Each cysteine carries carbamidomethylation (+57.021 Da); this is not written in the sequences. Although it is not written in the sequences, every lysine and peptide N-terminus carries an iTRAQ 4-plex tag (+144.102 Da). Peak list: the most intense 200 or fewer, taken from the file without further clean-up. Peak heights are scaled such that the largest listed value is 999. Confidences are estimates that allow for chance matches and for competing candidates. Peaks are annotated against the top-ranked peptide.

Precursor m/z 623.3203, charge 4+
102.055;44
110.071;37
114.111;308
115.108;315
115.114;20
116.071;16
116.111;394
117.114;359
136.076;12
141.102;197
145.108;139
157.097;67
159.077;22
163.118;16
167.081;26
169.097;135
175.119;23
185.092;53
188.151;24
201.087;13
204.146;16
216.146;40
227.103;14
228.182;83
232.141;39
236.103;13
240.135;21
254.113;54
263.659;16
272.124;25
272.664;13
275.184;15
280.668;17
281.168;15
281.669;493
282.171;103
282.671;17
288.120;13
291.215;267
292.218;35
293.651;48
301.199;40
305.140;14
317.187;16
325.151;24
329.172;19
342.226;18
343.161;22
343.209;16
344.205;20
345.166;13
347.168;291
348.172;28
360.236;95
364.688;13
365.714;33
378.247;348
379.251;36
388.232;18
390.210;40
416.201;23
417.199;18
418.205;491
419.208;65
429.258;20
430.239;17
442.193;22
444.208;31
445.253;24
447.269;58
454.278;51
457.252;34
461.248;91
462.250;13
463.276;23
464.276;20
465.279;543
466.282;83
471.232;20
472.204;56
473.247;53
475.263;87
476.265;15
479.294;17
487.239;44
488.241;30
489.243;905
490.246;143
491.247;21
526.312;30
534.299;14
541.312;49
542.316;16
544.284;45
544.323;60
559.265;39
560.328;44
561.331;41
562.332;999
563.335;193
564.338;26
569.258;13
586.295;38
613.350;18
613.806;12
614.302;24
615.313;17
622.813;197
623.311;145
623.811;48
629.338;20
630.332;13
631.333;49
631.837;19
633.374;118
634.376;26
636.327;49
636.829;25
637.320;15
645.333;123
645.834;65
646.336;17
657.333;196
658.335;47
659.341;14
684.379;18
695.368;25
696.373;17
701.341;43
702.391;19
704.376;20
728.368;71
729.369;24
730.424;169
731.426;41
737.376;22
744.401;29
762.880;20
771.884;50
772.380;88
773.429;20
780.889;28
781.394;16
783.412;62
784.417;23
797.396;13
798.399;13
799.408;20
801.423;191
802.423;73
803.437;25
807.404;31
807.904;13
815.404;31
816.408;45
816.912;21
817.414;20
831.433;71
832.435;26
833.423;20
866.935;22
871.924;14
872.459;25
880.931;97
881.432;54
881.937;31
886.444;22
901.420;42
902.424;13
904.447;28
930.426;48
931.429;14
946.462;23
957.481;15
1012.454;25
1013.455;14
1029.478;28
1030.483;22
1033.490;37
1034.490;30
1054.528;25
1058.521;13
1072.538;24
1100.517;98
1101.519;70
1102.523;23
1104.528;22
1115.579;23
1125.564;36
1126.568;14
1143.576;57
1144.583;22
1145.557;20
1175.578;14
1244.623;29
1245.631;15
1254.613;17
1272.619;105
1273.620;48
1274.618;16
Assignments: 102.055 -> imm. E; 114.111 -> tag reporter; 115.108 -> tag reporter; 115.114 -> tag reporter; 116.111 -> tag reporter; 117.114 -> tag reporter; 141.102 -> internal AP-CO; 145.108 -> intact tag; 157.097 -> internal PS-CO; 159.077 -> internal AS; 167.081 -> internal PS-H2O; 169.097 -> internal AP; 185.092 -> internal PS; 201.087 -> internal AE; 204.146 -> a1; 227.103 -> internal EP; 232.141 -> b1; 240.135 -> internal AAP; 254.113 -> internal PSS-H2O; 272.124 -> internal PSS; 272.664 -> y4-H2O^2; 281.669 -> y4^2; 282.171 -> y4^2 iso1; 282.671 -> y4^2 iso2; 288.120 -> internal SAE; 291.215 -> y1; 292.218 -> y1 iso1; 317.187 -> y5^2; 343.161 -> internal PSSA; 347.168 -> b2; 348.172 -> b2 iso1; 360.236 -> y2-H2O; 365.714 -> y6^2; 378.247 -> y2; 379.251 -> y2 iso1; 390.210 -> a3; 418.205 -> b3; 419.208 -> b3 iso1; 430.239 -> y7^2; 442.193 -> internal PAASD; 447.269 -> y3-H2O; 457.252 -> internal DSK-H2O; 461.248 -> a4; 462.250 -> a4 iso1; 465.279 -> y3; 466.282 -> y3 iso1; 471.232 -> b4-H2O; 472.204 -> internal PSSAE; 475.263 -> internal DSK; 476.265 -> internal DSK iso1; 489.243 -> b4; 490.246 -> b4 iso1; 491.247 -> b4 iso2; 544.323 -> y4-H2O; 562.332 -> y4; 563.335 -> y4 iso1; 564.338 -> y4 iso2; 569.258 -> internal PSSAEP; 586.295 -> b5; 629.338 -> a6; 633.374 -> y5; 634.376 -> y5 iso1; 636.327 -> b11-H2O^2; 636.829 -> b11-H2O^2 iso1; 645.333 -> b11^2; 645.834 -> b11^2 iso1; 646.336 -> b11^2 iso2; 657.333 -> b6; 658.335 -> b6 iso1; 659.341 -> b6 iso2; 728.368 -> b7; 729.369 -> b7 iso1; 730.424 -> y6; 731.426 -> y6 iso1; 737.376 -> b13^2; 771.884 -> b14-H2O^2; 772.380 -> b14-NH3^2; 780.889 -> b14^2; 781.394 -> b14^2 iso1; 797.396 -> b8-H2O; 807.404 -> b15-H2O^2; 807.904 -> b15-H2O^2 iso1; 815.404 -> b8; 816.408 -> b15^2; 816.912 -> b15^2 iso1; 817.414 -> b15^2 iso2; 871.924 -> b16-H2O^2; 880.931 -> b16^2; 881.432 -> b16^2 iso1; 881.937 -> b16^2 iso2; 930.426 -> b9; 931.429 -> b9 iso1; 1245.631 -> p^2
Peptide call: SDAAPAASDSKPSSAEPAPSSK - 0.99
Molecular formula: C96[13C]9H172N27[15N]3O39 | Calculated mass: 2489.2611 Da | Intensity explained: 74% | Bonds covered: 19 of 21 | Source protein: Brain acid soluble protein 1 (Basp1, Q91XV3)

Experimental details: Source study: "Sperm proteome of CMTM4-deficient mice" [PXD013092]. The sample derives from Mus musculus. Sample details: material: sperm; itraq mix: Cmtm4 knockout and wild type. Proteolytic enzyme: trypsin. MS used: Q Exactive.